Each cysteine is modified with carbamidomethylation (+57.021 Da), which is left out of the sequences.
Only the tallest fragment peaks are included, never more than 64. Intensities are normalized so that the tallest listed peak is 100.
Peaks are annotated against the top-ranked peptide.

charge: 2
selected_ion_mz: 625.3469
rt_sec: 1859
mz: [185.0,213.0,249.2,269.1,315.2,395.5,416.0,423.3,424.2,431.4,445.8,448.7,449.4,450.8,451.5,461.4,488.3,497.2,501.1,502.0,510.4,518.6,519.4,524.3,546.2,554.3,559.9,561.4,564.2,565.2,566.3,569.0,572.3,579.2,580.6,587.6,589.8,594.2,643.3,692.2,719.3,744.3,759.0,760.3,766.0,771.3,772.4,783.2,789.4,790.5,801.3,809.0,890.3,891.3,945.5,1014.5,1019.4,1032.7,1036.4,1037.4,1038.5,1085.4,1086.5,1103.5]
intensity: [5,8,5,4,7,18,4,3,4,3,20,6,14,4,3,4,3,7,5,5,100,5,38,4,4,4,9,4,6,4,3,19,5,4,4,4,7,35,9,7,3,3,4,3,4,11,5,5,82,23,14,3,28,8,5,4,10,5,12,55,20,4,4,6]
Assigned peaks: 449.4 y5 | 564.2 y6 +D | 692.2 y7 +K | 789.4 y8 +P | 395.5 y8++ | 890.3 y9 +T | 445.8 y9++ | 1037.4 y10 +F | 519.4 y10++ | 569.0 y11++ +V | 213.0 b2 +LV | 461.4 b4 +FT | 801.3 b7 +PKD | 945.5 b9 +GS | 1103.5 b11 +SA | 546.2 y6-H2O | 771.3 y8-H2O | 1019.4 y10-H2O | 510.4 y10-H2O++ | 559.9 y11-H2O++ | 1014.5 b10-H2O | 1085.4 b11-H2O | 185.0 a2 | 790.5 y8 iso1 | 891.3 y9 iso1 | 1038.5 y10 iso1
Best hit: LVFTPKDGSSAK 0.99
Formula: C56H92N14O18
Theoretical neutral mass: 1248.6714 Da
Mass error: +6.3 ppm
Explained intensity: 72%
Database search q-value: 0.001
From protein: Isocitrate dehydrogenase [NADP], mitochondrial (Idh2, P54071)
Position in protein: 194-205
Taxon: Mus musculus
Observed mass: 1248.679 Da

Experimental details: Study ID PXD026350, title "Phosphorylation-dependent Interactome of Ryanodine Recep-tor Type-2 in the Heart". This one is from Mus musculus. Protease: trypsin. MS instrument: LTQ Orbitrap Discovery | fragmentation: CID. Fragment masses are of low resolution, good to about 0.5 m/z.